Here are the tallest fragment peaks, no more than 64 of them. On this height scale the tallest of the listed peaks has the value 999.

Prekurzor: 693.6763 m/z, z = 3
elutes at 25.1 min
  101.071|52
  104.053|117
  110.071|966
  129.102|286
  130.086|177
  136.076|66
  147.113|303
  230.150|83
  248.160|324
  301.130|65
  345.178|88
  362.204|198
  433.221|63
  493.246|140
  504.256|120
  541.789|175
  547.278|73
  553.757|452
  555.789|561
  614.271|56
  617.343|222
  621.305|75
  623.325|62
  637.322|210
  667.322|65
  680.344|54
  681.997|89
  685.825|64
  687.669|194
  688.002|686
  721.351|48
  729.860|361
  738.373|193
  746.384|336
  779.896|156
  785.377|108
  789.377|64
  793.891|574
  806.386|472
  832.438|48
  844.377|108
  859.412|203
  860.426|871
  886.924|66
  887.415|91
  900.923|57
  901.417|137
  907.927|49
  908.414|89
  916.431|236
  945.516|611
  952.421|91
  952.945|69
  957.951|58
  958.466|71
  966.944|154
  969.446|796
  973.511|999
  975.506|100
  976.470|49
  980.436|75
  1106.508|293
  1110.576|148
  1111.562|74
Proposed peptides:
1) RFEALENIHYNAQMNTK | confident
Molecular formula: C90H139N27O28S | Calculated mass: 2078.0004 Da | Share of listed intensity explained: 86% | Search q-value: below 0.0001 | Species: Cellulophaga lytica
Identified fragments: 973.511 [b8], 110.071 [imm. H], 860.426 [b7], 969.446 [y8], 688.002 [prec-NH3³⁺], 945.516 [a8], 793.891 [b13²⁺], 555.789 [b9²⁺], 806.386 [y7], 553.757 [y9²⁺], 729.860 [b12²⁺], 746.384 [b6], 248.160 [y2], 147.113 [y1], 1106.508 [y9], 129.102 [y1-H2O], 916.431 [b15²⁺], 617.343 [b5], 637.322 [b10²⁺], 859.412 [b14²⁺], 362.204 [y3], 687.669 [prec-H2O³⁺], 130.086 [y1-NH3], 1110.576 [b9], 493.246 [y4], 504.256 [b4], 104.053 [imm. M], 785.377 [b13-NH3²⁺], 952.421 [y8-NH3], 345.178 [y3-NH3], 230.150 [y2-H2O], 621.305 [y5], 547.278 [b9-NH3²⁺], 952.945 [y16-H2O²⁺], 136.076 [imm. Y], 301.130 [internal-HY], 667.322 [y11²⁺], 685.825 [b11-NH3²⁺], 433.221 [b3], 957.951 [b16-H2O²⁺], 101.071 [imm. Q], 907.927 [b15-NH3²⁺], 721.351 [b12-NH3²⁺], 832.438 [a7]

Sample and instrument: The study covers Cellulophaga lytica and Pseudosulfitobacter pseudonitzschiae. Proteins were digested with trypsin. Fragmentation was carried out by HCD, with Orbitrap Exploris 480 as the instrument.